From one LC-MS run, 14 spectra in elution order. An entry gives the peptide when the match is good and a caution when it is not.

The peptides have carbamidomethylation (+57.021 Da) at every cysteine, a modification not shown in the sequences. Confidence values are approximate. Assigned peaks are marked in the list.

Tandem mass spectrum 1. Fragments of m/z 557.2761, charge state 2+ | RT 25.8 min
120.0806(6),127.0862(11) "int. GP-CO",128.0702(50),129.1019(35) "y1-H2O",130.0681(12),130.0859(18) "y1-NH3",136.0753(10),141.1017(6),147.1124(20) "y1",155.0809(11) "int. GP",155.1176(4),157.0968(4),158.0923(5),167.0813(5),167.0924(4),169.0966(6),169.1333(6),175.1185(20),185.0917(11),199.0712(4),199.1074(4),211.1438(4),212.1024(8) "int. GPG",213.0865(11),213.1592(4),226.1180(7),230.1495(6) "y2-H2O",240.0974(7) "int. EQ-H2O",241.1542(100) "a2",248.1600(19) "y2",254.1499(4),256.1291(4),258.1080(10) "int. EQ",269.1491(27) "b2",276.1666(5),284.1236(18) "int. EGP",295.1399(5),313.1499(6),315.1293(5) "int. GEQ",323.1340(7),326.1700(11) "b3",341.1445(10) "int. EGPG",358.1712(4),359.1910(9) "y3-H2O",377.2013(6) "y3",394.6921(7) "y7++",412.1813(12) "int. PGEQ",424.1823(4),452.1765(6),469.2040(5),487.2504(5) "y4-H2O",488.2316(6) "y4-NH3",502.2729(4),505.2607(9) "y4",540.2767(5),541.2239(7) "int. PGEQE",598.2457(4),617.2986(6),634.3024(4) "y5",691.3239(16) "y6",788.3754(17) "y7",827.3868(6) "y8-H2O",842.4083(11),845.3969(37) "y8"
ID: [+26.0157]-LEGPGEQETK
ID confidence: 85%
Competing matches: none
Modified residues: an acetaldehyde adduct on the N-terminus | Intensity explained: 64% | Protein's organism: Homo sapiens

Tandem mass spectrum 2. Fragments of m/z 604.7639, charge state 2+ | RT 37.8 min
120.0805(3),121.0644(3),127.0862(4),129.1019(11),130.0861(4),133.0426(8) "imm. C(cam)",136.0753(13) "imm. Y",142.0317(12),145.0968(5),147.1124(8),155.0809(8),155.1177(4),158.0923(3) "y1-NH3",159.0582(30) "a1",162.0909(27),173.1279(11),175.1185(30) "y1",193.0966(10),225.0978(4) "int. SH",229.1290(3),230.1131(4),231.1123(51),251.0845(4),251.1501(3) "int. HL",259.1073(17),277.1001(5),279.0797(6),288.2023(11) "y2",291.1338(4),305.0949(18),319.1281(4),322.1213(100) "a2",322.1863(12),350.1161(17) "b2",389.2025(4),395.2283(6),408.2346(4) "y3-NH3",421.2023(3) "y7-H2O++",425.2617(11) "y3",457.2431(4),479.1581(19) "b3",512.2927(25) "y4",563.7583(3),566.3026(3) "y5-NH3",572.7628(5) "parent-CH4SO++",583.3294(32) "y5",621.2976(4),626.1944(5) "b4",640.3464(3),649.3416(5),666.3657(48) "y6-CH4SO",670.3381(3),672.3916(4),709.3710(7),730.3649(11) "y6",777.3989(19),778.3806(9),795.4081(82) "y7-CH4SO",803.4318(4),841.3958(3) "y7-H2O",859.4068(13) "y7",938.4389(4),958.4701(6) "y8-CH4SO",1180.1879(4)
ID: [+26.0157]-CYEM[+15.9949]ASHLR
ID confidence: 90%
Competing matches: none
Modified residues: an acetaldehyde adduct on the N-terminus and oxidation on M4 | Intensity explained: 60% | Protein's organism: Homo sapiens

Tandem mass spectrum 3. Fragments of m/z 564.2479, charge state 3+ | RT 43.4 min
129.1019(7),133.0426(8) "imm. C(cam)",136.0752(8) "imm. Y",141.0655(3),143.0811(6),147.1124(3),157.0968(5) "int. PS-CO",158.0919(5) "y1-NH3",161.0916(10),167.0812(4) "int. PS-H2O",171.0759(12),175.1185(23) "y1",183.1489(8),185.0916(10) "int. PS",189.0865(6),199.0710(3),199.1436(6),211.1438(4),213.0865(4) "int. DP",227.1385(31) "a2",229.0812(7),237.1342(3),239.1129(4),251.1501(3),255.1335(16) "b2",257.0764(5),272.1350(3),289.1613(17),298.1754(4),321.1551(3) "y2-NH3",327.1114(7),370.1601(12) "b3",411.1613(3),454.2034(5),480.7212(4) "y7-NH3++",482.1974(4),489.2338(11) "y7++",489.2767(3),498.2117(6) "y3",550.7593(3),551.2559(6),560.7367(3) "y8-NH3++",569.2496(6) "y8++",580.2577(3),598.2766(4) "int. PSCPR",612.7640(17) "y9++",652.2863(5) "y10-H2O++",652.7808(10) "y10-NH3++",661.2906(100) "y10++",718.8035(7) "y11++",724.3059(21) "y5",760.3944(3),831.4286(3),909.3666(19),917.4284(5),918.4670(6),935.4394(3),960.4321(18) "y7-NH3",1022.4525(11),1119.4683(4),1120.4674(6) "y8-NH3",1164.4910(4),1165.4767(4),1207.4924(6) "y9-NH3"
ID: [+26.0157]-LDDPSCPRPECYR
ID confidence: 90%
Competing matches: none
Modified residues: an acetaldehyde adduct on the N-terminus | Intensity explained: 63%

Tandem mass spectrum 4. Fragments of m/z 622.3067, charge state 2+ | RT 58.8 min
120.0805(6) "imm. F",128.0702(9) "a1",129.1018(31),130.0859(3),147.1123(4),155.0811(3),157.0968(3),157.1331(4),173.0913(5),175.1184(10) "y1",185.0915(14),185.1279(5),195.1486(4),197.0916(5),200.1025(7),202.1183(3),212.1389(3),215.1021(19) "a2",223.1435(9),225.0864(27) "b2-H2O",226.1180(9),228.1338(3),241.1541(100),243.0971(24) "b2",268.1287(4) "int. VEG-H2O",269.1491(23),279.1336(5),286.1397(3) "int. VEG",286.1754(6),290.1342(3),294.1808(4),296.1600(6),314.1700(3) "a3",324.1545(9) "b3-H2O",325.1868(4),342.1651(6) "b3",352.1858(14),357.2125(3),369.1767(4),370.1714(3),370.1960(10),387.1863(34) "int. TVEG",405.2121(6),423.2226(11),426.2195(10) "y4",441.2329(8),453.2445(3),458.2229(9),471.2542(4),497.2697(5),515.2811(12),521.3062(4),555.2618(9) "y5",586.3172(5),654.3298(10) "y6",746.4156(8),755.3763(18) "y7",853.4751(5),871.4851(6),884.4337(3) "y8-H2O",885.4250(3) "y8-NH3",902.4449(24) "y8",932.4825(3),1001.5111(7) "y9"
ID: [+26.0157]-ESVFTVEGGHR
ID confidence: 80%
Competing matches: none

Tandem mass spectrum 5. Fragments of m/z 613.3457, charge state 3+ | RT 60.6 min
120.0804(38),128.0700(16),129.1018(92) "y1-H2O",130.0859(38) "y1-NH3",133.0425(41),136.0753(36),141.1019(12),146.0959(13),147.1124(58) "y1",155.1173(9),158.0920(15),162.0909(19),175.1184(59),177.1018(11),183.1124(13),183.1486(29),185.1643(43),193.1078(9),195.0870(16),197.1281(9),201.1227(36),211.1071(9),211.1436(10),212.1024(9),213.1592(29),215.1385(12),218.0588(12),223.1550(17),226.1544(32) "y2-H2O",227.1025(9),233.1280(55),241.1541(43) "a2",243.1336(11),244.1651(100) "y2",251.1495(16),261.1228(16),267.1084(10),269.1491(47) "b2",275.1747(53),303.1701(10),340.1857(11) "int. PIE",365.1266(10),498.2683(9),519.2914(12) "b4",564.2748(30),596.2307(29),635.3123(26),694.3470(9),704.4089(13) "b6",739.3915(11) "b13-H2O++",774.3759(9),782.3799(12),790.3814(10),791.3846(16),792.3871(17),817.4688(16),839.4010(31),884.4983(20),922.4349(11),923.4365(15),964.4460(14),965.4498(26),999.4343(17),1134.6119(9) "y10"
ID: [+26.0157]-IELHGKPIEVEHSVPK
ID confidence: 40%
Competing matches: none

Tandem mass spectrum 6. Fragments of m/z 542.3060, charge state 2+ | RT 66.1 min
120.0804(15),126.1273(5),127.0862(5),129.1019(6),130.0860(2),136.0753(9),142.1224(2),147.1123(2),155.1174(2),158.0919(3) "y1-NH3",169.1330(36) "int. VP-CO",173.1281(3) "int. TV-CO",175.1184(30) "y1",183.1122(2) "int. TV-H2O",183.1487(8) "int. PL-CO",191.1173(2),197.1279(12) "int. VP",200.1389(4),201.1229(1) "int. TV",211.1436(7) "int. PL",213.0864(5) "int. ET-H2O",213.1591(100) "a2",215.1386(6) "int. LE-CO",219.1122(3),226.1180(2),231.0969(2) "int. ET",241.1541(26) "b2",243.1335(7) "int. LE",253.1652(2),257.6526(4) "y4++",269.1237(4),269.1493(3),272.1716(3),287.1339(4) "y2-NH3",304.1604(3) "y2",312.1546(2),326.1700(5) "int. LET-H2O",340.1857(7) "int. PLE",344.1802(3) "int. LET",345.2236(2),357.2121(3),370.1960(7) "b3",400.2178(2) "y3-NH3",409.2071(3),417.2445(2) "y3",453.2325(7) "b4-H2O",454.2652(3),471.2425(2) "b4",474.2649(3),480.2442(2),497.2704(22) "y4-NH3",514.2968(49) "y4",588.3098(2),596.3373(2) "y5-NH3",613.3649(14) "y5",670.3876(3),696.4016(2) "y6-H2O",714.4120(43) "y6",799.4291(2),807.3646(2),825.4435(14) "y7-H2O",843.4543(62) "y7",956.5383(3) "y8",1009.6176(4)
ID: [+26.0157]-TLETVPLER
ID confidence: 90%
Competing matches: none
Modified residues: an acetaldehyde adduct on the N-terminus | Intensity explained: 83% | Protein's organism: Homo sapiens

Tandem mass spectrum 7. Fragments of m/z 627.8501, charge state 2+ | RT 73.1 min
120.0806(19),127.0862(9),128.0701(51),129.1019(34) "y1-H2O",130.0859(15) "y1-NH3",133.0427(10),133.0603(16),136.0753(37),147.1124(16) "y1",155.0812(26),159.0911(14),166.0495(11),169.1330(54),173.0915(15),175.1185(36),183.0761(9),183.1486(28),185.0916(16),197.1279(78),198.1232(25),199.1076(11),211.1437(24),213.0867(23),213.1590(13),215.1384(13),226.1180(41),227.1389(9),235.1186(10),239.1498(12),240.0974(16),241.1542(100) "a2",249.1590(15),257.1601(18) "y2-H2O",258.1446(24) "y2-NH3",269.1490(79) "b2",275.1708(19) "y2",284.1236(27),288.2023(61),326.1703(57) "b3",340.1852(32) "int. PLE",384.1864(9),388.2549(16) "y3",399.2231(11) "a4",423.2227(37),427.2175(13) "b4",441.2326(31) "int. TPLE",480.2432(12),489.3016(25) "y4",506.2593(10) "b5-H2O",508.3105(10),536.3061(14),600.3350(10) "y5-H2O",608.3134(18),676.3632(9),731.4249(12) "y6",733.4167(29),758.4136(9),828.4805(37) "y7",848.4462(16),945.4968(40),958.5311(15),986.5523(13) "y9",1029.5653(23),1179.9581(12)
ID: [+26.0157]-IEGTPLETIQK
ID confidence: 90%
Competing matches: none
Modified residues: an acetaldehyde adduct on the N-terminus | Intensity explained: 37% | Protein's organism: Homo sapiens

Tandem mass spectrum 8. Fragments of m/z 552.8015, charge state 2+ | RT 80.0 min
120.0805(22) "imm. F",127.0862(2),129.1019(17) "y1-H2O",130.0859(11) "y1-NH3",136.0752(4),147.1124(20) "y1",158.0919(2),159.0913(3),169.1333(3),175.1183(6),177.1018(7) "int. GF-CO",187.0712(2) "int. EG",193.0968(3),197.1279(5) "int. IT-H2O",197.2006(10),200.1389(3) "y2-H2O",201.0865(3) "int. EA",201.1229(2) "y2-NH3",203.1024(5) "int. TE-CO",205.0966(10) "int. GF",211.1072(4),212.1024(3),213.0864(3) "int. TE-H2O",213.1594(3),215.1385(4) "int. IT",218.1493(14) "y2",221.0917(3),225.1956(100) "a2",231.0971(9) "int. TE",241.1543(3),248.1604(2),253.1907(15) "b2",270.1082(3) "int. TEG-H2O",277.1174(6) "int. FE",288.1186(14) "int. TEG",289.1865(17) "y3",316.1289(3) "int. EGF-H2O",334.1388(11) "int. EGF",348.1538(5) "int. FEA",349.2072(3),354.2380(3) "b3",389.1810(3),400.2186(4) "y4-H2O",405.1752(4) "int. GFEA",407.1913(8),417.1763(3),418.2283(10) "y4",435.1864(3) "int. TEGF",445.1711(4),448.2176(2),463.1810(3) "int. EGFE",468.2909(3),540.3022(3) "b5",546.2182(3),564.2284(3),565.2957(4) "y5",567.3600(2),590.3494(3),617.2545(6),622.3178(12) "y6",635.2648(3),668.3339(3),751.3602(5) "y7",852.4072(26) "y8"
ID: [+26.0157]-IITEGFEAAK
ID confidence: 90%
Competing matches: none
Modified residues: an acetaldehyde adduct on the N-terminus | Intensity explained: 79% | Protein's organism: Homo sapiens

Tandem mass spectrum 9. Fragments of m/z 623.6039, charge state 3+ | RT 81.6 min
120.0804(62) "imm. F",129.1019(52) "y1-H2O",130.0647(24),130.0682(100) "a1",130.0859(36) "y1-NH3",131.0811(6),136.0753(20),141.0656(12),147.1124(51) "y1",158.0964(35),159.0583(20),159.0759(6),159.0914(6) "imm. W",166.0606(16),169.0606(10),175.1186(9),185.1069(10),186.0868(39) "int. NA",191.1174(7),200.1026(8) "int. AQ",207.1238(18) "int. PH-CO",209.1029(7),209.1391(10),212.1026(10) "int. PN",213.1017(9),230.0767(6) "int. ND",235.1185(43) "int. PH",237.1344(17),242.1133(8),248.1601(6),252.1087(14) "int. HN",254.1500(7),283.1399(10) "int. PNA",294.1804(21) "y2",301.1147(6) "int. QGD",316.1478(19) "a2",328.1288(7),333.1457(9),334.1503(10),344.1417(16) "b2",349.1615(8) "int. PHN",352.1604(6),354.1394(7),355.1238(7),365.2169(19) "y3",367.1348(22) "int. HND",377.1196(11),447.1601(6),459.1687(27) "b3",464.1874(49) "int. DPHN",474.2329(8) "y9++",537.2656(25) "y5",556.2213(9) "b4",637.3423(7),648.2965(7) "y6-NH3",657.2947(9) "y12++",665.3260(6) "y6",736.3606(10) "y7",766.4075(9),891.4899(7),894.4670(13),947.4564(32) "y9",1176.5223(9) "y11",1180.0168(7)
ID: [+26.0157]-MWDPHNDPNAQGDAFK
ID confidence: 90%
Competing matches: none
Modified residues: an acetaldehyde adduct on the N-terminus | Intensity explained: 69% | Protein's organism: Homo sapiens

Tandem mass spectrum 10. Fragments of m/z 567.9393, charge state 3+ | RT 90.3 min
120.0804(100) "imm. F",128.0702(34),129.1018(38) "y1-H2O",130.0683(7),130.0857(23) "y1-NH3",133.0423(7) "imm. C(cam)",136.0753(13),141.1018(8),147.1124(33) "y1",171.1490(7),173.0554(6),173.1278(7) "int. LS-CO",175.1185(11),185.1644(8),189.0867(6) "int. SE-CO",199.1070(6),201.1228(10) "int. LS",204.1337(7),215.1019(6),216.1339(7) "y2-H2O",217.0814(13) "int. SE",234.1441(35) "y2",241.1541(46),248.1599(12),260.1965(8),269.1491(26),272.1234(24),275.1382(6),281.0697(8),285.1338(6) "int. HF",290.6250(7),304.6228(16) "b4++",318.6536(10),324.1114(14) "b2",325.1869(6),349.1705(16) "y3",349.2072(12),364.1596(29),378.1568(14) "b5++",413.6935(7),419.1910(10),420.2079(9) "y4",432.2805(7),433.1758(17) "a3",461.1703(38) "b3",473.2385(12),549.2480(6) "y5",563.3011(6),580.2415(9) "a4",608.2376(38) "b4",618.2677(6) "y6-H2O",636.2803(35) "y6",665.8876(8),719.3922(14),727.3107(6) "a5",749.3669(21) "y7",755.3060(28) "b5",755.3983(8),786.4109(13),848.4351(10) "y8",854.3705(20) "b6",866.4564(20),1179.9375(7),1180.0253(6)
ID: [+26.0157]-CHHFFVVLSEADSK
ID confidence: 90%
Competing matches: none
Modified residues: an acetaldehyde adduct on the N-terminus | Intensity explained: 58% | Protein's organism: Homo sapiens

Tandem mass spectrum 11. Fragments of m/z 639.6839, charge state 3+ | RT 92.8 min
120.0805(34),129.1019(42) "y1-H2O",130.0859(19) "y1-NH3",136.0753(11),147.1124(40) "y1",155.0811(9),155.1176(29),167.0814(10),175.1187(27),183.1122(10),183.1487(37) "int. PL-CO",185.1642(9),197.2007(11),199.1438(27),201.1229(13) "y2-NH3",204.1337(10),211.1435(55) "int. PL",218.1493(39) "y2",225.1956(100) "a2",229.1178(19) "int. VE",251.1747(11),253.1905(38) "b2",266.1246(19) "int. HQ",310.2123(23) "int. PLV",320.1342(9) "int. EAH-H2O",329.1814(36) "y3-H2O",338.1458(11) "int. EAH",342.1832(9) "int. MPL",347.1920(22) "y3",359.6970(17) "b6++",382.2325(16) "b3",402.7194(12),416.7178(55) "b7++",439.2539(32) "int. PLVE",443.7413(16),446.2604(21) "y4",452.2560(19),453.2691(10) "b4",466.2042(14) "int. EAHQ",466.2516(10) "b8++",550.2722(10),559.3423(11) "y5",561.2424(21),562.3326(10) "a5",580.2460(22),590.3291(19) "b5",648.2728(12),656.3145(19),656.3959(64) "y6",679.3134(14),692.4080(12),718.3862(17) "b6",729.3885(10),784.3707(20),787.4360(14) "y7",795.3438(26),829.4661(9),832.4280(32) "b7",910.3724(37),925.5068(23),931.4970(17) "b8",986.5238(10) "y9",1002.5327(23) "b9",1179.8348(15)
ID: [+26.0157]-ILEAHQNVAQMPLVEAK
ID confidence: 90%
Competing matches: none
Modified residues: an acetaldehyde adduct on the N-terminus | Intensity explained: 65% | Protein's organism: Homo sapiens

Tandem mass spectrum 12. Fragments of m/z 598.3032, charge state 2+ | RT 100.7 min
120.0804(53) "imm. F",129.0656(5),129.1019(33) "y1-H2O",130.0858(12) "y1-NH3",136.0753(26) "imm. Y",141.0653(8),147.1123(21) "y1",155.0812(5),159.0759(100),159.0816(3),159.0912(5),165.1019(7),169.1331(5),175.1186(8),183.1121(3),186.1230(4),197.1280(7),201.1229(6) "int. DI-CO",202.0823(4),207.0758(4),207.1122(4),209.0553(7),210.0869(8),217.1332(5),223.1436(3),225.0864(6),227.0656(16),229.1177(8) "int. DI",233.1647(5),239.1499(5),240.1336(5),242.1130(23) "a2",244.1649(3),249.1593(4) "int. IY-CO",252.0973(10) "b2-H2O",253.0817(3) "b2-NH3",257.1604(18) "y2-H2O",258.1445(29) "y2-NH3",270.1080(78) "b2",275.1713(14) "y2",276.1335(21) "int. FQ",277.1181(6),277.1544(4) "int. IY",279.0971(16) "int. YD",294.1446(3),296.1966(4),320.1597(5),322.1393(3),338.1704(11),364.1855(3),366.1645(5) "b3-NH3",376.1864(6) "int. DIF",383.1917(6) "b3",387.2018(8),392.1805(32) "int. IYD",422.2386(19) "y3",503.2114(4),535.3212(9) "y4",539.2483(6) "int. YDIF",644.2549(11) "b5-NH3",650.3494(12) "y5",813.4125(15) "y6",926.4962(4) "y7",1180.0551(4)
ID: [+26.0157]-DQIYDIFQK
ID confidence: 75%
Competing matches: none

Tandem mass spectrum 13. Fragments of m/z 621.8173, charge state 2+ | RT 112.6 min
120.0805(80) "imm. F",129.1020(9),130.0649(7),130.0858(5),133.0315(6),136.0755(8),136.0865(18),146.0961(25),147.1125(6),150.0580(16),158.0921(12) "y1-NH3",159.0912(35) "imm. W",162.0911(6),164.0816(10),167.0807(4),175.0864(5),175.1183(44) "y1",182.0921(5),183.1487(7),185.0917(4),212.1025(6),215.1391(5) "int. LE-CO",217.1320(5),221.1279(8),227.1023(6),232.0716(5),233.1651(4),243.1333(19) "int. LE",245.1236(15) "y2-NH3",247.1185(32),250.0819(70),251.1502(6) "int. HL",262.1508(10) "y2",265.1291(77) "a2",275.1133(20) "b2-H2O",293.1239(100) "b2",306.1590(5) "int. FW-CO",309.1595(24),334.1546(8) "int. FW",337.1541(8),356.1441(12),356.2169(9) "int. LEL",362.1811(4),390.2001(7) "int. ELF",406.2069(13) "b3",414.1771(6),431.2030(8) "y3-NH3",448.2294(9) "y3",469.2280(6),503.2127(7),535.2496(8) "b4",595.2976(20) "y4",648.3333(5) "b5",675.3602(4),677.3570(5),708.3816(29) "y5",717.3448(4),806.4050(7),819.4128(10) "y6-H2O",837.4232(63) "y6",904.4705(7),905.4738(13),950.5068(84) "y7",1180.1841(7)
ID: [+26.0157]-EHLELFWSR
ID confidence: 85%
Competing matches: none
Modified residues: an acetaldehyde adduct on the N-terminus | Intensity explained: 64%

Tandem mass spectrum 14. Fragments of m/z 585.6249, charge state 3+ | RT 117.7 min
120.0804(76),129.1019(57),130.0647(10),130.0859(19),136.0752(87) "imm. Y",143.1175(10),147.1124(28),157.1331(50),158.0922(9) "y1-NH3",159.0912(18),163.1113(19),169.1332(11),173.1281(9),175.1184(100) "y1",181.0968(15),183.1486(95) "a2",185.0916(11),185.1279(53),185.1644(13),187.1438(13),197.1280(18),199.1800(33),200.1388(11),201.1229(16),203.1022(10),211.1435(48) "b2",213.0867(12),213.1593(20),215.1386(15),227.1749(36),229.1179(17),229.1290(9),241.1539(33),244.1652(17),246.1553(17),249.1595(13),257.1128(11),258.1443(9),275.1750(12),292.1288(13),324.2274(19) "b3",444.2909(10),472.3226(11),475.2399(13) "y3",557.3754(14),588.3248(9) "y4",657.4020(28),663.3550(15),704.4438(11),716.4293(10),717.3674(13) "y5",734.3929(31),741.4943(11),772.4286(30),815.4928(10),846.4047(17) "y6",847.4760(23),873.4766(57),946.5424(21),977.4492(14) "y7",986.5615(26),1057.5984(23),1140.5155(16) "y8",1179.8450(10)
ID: [+26.0157]-AIIYQYMEEIYHR
ID confidence: 80%
Competing matches: none

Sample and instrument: The sample derives from Homo sapiens. The study characterises S656, a molecular glue degrader that drives CRL4-dependent degradation of cyclin K, found in a phenotypic screen of primary acute myeloid leukemia specimens. Whole-proteome mass spectrometry compared OCI-AML5 cells treated for 5 hours with 8 µM S656 or DMSO vehicle in biological triplicate. Conditions of this sample: strain: OCI-AML5; material: cells. Cleavage enzyme: trypsin. Instrument = Q Exactive HF; fragmentation = HCD.